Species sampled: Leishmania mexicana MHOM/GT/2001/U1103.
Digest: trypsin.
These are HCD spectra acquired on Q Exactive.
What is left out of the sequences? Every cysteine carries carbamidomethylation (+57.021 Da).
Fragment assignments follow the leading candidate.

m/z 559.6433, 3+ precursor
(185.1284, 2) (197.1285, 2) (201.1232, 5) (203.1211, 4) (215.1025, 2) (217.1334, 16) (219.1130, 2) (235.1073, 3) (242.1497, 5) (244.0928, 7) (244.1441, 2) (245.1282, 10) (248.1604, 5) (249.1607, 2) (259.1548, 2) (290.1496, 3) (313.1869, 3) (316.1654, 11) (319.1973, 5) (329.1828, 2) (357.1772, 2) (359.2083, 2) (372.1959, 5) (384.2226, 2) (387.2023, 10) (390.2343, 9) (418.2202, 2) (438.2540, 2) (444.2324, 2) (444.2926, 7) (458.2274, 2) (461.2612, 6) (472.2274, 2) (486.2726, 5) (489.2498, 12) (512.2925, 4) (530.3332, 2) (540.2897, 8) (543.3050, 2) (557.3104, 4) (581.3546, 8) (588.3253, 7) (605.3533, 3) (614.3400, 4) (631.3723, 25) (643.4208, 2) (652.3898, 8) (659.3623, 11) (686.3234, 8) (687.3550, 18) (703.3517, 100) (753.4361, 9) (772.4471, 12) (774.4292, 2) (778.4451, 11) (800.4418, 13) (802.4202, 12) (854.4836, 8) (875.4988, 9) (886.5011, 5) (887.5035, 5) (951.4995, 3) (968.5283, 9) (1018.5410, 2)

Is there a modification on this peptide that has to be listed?
Nope.

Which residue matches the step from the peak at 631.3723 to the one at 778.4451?
They sit 147.0728 apart, and that matches phenylalanine (F) (residue mass 147.0684).

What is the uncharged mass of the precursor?
1675.908 Da; that is (m/z − 1.00728) times 3.

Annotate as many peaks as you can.
248.1604 = y(2), 319.1973 = y(3), 390.2343 = y(4), 631.3723 = y(7), 778.4451 = y(8), 875.4988 = y(9), 438.2540 = y(9)(2+), 418.2202 = b(4), 588.3253 = b(6), 703.3517 = b(7), 802.4202 = b(8), 472.2274 = b(5)-NH3, 686.3234 = b(7)-NH3, 774.4292 = a(8), 197.1285 = VP internal, 215.1025 = VD internal, 217.1334 = PF-CO internal, 219.1130 = FA internal, 242.1497 = AAV internal, 245.1282 = PF internal, 290.1496 = FAA internal, 313.1869 = AAVA internal, 316.1654 = PFA internal, 387.2023 = PFAA internal, 486.2726 = PFAAV internal, 557.3104 = PFAAVA internal

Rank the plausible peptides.
1. RFGGAVDVPFAAVAATK	almost certain

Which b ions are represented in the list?
b4, b6, b7 and b8.